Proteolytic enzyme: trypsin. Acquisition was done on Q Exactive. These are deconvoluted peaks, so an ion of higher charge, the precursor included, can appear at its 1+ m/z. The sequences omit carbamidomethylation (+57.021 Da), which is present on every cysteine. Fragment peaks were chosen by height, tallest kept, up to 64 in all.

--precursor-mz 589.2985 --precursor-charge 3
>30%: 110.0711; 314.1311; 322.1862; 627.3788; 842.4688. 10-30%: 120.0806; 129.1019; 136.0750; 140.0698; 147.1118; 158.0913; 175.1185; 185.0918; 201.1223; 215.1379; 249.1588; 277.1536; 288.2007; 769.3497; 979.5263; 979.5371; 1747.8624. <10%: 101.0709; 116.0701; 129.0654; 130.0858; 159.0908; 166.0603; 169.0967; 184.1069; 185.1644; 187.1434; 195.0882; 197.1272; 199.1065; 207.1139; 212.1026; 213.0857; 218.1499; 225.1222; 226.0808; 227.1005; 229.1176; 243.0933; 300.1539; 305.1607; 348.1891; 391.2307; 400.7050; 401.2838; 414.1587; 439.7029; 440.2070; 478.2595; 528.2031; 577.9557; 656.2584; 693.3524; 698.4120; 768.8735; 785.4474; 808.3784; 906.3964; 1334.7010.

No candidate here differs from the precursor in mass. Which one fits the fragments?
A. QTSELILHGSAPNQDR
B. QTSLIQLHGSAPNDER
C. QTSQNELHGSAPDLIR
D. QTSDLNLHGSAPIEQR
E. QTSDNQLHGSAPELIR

Option E: QTSDNQLHGSAPELIR.

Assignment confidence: 0.99
Marked peaks: 101.0709 a1, 110.0711 imm. H, 158.0913 y1-NH3, 175.1185 y1, 212.1026 b2-H2O, 213.0857 b2-NH3, 288.2007 y2, 401.2838 y3, 414.1587 b4-H2O, 528.2031 b5-H2O, 627.3788 y5, 656.2584 b6-H2O, 698.4120 y6, 769.3497 b7-H2O, 785.4474 y7, 842.4688 y8, 906.3964 b8-H2O, 979.5371 y9, 1334.7010 y12